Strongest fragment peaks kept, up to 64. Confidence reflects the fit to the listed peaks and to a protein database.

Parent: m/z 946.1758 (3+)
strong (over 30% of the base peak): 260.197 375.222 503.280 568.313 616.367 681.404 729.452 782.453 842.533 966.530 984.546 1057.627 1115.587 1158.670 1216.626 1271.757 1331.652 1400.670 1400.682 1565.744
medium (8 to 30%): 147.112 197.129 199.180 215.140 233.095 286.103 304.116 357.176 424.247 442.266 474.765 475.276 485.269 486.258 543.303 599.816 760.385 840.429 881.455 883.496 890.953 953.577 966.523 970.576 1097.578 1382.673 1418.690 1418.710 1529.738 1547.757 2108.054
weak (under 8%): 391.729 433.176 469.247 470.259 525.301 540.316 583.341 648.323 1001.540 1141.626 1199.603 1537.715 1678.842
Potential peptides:
- RGPTGVITTTMTDSFLTSQLLLQDLK	99%
Modifications: none | Elemental formula: C124H210N32O41S | Explained intensity: 81% | Bonds covered: 21 of 25 | Neutral mass: 2835.506 Da | Stretches of unproven order: R1-G5
Peak annotations:
| m/z | ion |
|---|---|
| 147.112 | y1+ |
| 197.129 | internal-IT-H2O |
| 215.140 | internal-IT |
| 233.095 | internal-TM |
| 260.197 | y2+ |
| 357.176 | internal-LQD |
| 375.222 | y3+ |
| 391.729 | b8++ |
| 442.266 | internal-SQLL |
| 469.247 | b5+ |
| 470.259 | internal-LLQD |
| 485.269 | y4-H2O+ |
| 486.258 | y4-NH3+ |
| 503.280 | y4+ |
| 568.313 | b6+ |
| 599.816 | b12-H2O++ |
| 616.367 | y5+ |
| 681.404 | b7+ |
| 729.452 | y6+ |
| 782.453 | b8+ |
| 842.533 | y7+ |
| 881.455 | b17-H2O++ |
| 883.496 | b9+ |
| 953.577 | y8-NH3+ |
| 966.530 | b10-H2O+ |
| 970.576 | y8+ |
| 984.546 | b10+ |
| 1057.627 | y9+ |
| 1097.578 | b11-H2O+ |
| 1115.587 | b11+ |
| 1141.626 | y10-NH3+ |
| 1158.670 | y10+ |
| 1199.603 | b12-NH3+ |
| 1216.626 | b12+ |
| 1271.757 | y11+ |
| 1331.652 | b13+ |
| 1400.682 | b14-H2O+ |
| 1418.690 | b14+ |
| 1547.757 | b15-H2O+ |
| 1565.744 | b15+ |
| 1678.842 | b16+ |
| 2108.054 | b20+ |

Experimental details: The sample is from Cricetulus griseus. Protease used: trypsin. Spectrometer: Q Exactive HF. Fragment m/z values are singly charged equivalents where a charge could be assigned, and as recorded otherwise.